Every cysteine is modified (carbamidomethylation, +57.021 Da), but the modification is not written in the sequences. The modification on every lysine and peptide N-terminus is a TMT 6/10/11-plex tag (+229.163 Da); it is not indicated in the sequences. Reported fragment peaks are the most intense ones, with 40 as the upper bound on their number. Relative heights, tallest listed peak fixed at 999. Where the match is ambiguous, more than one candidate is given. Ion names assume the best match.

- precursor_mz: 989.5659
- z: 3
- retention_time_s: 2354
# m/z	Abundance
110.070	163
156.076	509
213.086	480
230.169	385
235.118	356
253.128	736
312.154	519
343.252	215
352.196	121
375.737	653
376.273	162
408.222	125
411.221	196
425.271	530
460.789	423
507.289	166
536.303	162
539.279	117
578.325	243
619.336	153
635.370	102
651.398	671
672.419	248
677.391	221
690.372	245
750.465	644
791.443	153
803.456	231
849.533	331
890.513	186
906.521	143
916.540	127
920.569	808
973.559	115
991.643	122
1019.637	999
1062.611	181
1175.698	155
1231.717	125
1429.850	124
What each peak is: 110.070 = imm. H, 156.076 = y_1, 213.086 = int. PD, 230.169 = intact tag, 235.118 = y_2-H2O, 253.128 = y_2, 312.154 = int. VPD, 343.252 = b_1, 352.196 = y_3, 408.222 = int. PPNV, 411.221 = int. VPDV, 507.289 = int. PPNVV, 539.279 = int. PDVVQ, 578.325 = int. PPNVVA, 651.398 = b_4, 750.465 = b_5, 849.533 = b_6, 920.569 = b_7, 991.643 = a_8, 1019.637 = b_8, 1231.717 = b_10, 1429.850 = b_12
Ranking:
- LPPNVVAVPDVVQAATGADILVFVVPH (90%)
Chemical formula: C136[13C]4H225N32[15N]O37; Monoisotopic mass: 2965.6844 Da; Matched intensity: 66%; Precursor neutral mass: 2965.676 Da; Termini: one end was not made by the enzyme; Residues the ladder does not order: P2-N4, P9-D10, Q13-V24

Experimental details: Proteolysis was carried out with trypsin. Fragmentation used: HCD.